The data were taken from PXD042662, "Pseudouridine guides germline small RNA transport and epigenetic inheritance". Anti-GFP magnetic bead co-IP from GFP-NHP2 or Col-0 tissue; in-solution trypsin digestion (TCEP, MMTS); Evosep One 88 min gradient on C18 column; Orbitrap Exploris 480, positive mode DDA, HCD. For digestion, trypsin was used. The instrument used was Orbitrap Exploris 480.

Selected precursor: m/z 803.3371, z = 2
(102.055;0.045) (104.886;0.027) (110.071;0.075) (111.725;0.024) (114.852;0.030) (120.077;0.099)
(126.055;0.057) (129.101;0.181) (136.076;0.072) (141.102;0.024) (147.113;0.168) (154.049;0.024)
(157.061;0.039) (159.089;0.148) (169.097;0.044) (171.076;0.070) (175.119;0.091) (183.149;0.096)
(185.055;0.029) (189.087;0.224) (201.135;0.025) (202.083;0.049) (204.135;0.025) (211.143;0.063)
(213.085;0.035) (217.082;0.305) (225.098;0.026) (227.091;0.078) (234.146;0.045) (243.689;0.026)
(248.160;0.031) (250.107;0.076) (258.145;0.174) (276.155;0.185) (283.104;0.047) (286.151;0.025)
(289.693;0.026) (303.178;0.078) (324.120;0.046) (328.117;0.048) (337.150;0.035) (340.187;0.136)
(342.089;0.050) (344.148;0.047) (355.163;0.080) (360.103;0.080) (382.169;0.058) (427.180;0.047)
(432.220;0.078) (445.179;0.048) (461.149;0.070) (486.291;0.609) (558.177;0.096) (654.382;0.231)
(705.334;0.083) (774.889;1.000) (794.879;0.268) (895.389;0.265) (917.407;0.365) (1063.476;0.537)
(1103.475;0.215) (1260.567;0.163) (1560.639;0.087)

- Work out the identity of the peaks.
  102.055 → imm(E)
175.119 → y1
189.087 → a2
217.082 → b2
286.151 → y2-NH3
303.178 → y2
328.117 → b3-H2O
344.148 → internal DDL
360.103 → internal EDD
432.220 → y3
461.149 → b4
705.334 → y5
917.407 → y7
1260.567 → y10

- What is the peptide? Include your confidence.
  SEEDDLDPSWEQR - confident, 99%